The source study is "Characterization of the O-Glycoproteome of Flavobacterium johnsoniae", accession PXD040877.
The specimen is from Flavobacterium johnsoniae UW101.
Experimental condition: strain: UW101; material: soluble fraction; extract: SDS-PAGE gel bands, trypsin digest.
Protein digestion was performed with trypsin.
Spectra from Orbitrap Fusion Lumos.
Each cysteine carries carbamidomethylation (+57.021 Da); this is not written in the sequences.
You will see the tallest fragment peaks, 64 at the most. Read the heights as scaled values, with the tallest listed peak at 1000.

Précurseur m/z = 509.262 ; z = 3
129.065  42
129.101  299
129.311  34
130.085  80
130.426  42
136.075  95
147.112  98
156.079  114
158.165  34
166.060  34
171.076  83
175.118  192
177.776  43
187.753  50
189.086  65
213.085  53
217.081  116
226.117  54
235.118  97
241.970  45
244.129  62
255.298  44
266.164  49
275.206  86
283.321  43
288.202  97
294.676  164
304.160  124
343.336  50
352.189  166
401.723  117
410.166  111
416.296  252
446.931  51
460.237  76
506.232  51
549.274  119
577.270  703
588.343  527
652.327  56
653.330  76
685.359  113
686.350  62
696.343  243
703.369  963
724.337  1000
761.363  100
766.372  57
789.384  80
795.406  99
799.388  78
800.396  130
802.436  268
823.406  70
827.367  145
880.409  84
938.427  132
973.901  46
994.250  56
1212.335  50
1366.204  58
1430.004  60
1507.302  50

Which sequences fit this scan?
* YRDAAFVDGDKIR 99%

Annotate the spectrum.
imm. Y	136.08
y1	175.12
DK internal	244.13
y4++	266.16
y2	288.20
y5++	294.68
y6++	352.19
y7++	401.72
y3	416.30
b4	506.23
a5	549.27
b5	577.27
y5	588.34
y6-H2O	685.36
a6	696.34
y6	703.37
b6	724.34
a7	795.41
y7	802.44
b7	823.41
b8	938.43

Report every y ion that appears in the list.
y1, y2, y3, y4, y5, y6 and y7.